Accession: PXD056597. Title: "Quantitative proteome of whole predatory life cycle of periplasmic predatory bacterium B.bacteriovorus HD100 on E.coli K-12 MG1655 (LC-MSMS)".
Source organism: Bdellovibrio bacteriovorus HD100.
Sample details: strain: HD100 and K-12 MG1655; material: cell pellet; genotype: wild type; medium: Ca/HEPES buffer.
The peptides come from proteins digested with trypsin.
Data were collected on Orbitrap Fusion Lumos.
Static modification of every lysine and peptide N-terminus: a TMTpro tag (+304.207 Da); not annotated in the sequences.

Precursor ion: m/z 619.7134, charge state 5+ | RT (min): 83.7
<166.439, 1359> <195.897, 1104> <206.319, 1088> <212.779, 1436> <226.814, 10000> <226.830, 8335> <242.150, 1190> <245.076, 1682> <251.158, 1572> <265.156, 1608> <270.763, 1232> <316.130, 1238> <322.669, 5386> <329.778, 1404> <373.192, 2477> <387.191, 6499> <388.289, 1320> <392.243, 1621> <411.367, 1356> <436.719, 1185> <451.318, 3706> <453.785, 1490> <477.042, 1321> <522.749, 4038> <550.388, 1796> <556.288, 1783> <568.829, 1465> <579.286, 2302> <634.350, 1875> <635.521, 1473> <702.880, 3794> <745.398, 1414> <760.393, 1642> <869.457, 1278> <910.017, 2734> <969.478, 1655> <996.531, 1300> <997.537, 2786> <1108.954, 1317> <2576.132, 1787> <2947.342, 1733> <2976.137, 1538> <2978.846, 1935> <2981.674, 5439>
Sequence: SHDEVGDLAEAFDHMTEGLKER
How sure: 99%
Modified residues: only the fixed ones
Share of listed intensity explained: 36%
Bond coverage: 14 of 21
Protein: Adenylate cyclase (cyaA, Q6MNW4)
Protein positions: 342-363
Peak labels: 453.785 y5^2+, 568.829 y7^2+, 634.350 y8^2+, 702.880 y9^2+, 760.393 y10^2+, 556.288 y11^3+, 869.457 y12^2+, 969.478 y14^2+, 392.243 b1, 265.156 b2^2+, 322.669 b3^2+, 387.191 b4^2+, 436.719 b5^2+, 522.749 b7^2+, 579.286 b8^2+